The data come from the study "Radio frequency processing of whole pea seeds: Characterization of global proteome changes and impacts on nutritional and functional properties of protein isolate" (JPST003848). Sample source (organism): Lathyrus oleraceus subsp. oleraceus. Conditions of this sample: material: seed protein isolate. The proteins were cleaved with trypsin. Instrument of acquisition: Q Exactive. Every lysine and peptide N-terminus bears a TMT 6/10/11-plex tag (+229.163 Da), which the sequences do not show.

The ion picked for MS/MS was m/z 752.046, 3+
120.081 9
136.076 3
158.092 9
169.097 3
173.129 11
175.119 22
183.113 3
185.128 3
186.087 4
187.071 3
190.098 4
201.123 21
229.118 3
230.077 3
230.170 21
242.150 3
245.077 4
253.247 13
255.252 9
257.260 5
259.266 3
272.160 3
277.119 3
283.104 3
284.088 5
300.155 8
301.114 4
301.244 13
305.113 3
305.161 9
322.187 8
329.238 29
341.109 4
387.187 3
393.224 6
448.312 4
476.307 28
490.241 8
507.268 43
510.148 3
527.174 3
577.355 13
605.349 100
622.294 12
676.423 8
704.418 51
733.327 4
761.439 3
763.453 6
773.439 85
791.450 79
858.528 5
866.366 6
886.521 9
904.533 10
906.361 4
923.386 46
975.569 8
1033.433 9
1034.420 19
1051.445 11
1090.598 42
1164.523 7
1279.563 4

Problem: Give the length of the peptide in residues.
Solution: 18 residues in total.

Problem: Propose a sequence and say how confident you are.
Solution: VFEVSLADLQGDEDNAFR [99%]

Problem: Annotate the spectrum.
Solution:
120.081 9 imm. F
136.076 3 unassigned
158.092 9 y1-NH3
169.097 3 unassigned
173.129 11 internal SL-CO
175.119 22 y1
183.113 3 internal SL-H2O
185.128 3 internal LA
186.087 4 internal QG
187.071 3 internal AD
190.098 4 unassigned
201.123 21 internal SL
229.118 3 internal EV
230.077 3 internal DN
230.170 21 intact tag
242.150 3 internal LQ
245.077 4 internal DE
253.247 13 unassigned
255.252 9 unassigned
257.260 5 unassigned
259.266 3 unassigned
272.160 3 internal SLA
277.119 3 internal FE
283.104 3 unassigned
284.088 5 unassigned
300.155 8 internal LAD
301.114 4 internal QGD
301.244 13 a1
305.113 3 unassigned
305.161 9 y2-NH3
322.187 8 y2
329.238 29 b1
341.109 4 unassigned
387.187 3 internal SLAD
393.224 6 y3
448.312 4 a2
476.307 28 b2
490.241 8 y4-NH3
507.268 43 y4
510.148 3 unassigned
527.174 3 unassigned
577.355 13 a3
605.349 100 b3
622.294 12 y5
676.423 8 a4
704.418 51 b4
733.327 4 y6-H2O
761.439 3 unassigned
763.453 6 a5
773.439 85 b5-H2O
791.450 79 b5
858.528 5 unassigned
866.366 6 y7
886.521 9 b6-H2O
904.533 10 b6
906.361 4 y8-NH3
923.386 46 y8
975.569 8 b7
1033.433 9 y9-H2O
1034.420 19 y9-NH3
1051.445 11 y9
1090.598 42 b8
1164.523 7 y10
1279.563 4 y11